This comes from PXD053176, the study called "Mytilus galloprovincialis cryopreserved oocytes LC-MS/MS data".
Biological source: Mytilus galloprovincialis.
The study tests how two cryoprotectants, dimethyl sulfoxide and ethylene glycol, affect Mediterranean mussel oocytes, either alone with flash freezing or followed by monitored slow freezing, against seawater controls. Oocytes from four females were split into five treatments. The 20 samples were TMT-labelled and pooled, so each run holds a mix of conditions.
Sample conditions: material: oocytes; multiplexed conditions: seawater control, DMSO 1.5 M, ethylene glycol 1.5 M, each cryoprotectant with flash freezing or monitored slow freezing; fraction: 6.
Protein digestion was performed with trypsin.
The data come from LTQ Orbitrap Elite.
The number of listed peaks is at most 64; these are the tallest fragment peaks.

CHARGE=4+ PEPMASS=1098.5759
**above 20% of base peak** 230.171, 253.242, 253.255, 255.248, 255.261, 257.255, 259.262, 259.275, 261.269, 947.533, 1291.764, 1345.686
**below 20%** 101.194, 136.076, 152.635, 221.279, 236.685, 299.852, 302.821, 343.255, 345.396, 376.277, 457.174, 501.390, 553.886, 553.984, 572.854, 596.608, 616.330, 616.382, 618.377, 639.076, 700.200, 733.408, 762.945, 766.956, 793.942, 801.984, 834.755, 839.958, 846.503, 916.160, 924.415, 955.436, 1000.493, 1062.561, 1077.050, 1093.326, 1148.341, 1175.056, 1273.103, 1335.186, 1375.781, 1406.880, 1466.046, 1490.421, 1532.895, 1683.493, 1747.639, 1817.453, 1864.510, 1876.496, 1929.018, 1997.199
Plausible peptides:
#1 [+229.1629]-LVSK[+229.1629]EEFLQYTASNDFNK[+229.1629]DEPWDTIDQNK[+229.1629], 90%
Modifications: a TMT 6/10/11-plex tag on the N-terminus, a TMT 6/10/11-plex tag on K4, a TMT 6/10/11-plex tag on K18 and a TMT 6/10/11-plex tag on K29
Chemical formula: C186[13C]16H308N42[15N]4O62
Calculated monoisotopic mass: 4390.2780 Da
Error: -0.8 ppm
Residues the ladder does not order: V2-E6, L8-Q9, Y10-E20, P21-W22, T24-I25, Q27-N28
Identified fragments: 136.08 imm Y, 230.17 intact tag, 343.26 b1, 376.28 y1, 572.85 b6^2, 618.38 y3, 733.41 y4, 766.96 b9^2, 947.53 y6, 1062.56 y7, 1291.76 b7, 1345.69 y9, 1532.90 b9, 1929.02 y12-H2O